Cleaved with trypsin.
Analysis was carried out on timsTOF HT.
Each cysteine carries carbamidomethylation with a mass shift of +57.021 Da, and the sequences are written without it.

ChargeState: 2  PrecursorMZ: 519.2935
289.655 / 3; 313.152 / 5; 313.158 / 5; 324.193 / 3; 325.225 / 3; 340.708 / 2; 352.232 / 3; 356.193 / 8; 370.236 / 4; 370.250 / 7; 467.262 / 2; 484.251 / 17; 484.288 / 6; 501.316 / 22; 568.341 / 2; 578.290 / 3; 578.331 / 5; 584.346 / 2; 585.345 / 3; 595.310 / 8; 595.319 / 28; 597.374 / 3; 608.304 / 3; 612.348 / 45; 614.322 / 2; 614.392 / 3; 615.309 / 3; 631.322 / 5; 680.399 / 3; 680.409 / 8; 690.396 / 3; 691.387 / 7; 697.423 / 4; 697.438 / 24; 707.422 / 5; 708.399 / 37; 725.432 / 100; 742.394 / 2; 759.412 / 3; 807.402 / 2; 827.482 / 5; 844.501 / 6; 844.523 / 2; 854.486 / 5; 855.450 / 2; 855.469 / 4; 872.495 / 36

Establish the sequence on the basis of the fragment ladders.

A neutral mass of 1036.572 Da follows from the precursor at m/z 519.2935 with charge 2+.

Reading the b ions from the N-terminus, with a proton (1.007) as the start:
b? 370.250: +369.243 = a gap, left open
b? 484.288: +114.038 = N
b? 612.348: +128.060 = Q
b? 725.432: +113.084 = L/I
b? 872.495: +147.063 = F
Step from the last b ion to MH+ less water: 147.07 = F

So far the sequence reads <369.243>NQLFF, with masses in place of the unread parts. Any L could be I.

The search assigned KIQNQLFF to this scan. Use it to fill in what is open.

- KIQ: calculated 369.238, observed 369.243
Peptide mass: 1036.571 Da (calculated).

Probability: 0.98
Annotation: 313.152 -> y2, 352.232 -> b3-H2O, 356.193 -> internal-IQN, 370.250 -> b3, 467.262 -> b4-NH3, 484.251 -> internal-IQNQ, 484.288 -> b4, 595.319 -> b5-NH3, 612.348 -> b5, 697.438 -> a6, 707.422 -> b6-H2O, 708.399 -> b6-NH3, 725.432 -> b6, 844.501 -> a7, 854.486 -> b7-H2O, 855.469 -> b7-NH3, 872.495 -> b7